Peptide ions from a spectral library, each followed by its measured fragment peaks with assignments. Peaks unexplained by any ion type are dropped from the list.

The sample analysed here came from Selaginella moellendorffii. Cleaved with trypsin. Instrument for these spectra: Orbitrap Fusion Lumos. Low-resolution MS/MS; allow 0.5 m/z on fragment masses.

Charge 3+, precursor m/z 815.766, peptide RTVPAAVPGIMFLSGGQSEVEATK
448.37 / 25 [y4]
547.57 / 42 [y5]
621.23 / 57 [b12^2]
695.64 / 54 [b7]
696.62 / 19 [b7 isotope]
712.30 / 33 [b14-H2O^2]
721.35 / 99 [b14^2]
749.78 / 30 [b15^2]
763.59 / 51 [y7]
764.63 / 20 [y7 isotope]
778.36 / 36 [b16^2]
842.42 / 40 [b17^2]
876.34 / 38 [y17^2]
885.58 / 17 [b18^2]
891.67 / 20 [y8]
892.68 / 10 [y8 isotope]
930.71 / 10 [y9-H2O]
948.70 / 59 [y9]
949.89 / 44 [y9 isotope]
962.81 / 15 [b10]
1005.71 / 100 [y10]
1006.70 / 55 [y10 isotope]
1074.81 / 10 [y11-H2O]
1075.82 / 10 [b11-H2O]
1092.77 / 73 [y11]
1100.04 / 78 [b22^2]
1141.52 / 16 [b23-H2O^2]
1205.88 / 13 [y12]
1206.85 / 12 [y12 isotope]
Match confidence: secure

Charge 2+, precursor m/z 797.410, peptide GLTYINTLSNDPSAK
402.35 / 30 [y4]
517.42 / 19 [y5]
548.49 / 20 [b5]
631.60 / 29 [y6]
662.22 / 19 [y12^2]
712.51 / 16 [y13^2]
718.48 / 100 [y7]
719.51 / 22 [y7 isotope]
746.58 / 32 [b7-NH3]
763.66 / 19 [b7]
788.65 / 73 [prec-H2O^2]
831.57 / 27 [y8]
859.68 / 33 [b8-NH3]
876.69 / 22 [b8]
932.68 / 37 [y9]
933.73 / 13 [y9 isotope]
963.71 / 16 [b9]
1046.75 / 87 [y10]
1047.76 / 28 [y10 isotope]
1159.93 / 36 [y11]
1192.80 / 33 [b11]
Match confidence: secure

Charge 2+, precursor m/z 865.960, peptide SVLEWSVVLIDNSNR
597.55 / 28 [b5-H2O]
605.43 / 86 [y5]
718.55 / 85 [y6]
783.63 / 24 [b7-H2O]
822.89 / 25 [y14^2]
831.63 / 100 [y7]
832.67 / 42 [y7 isotope]
900.71 / 33 [b8]
930.74 / 94 [y8]
931.63 / 27 [y8 isotope]
995.78 / 66 [b9-H2O]
1013.83 / 28 [b9]
1029.87 / 30 [y9]
1108.87 / 29 [b10-H2O]
1116.93 / 59 [y10]
1126.89 / 45 [b10]
Match confidence: secure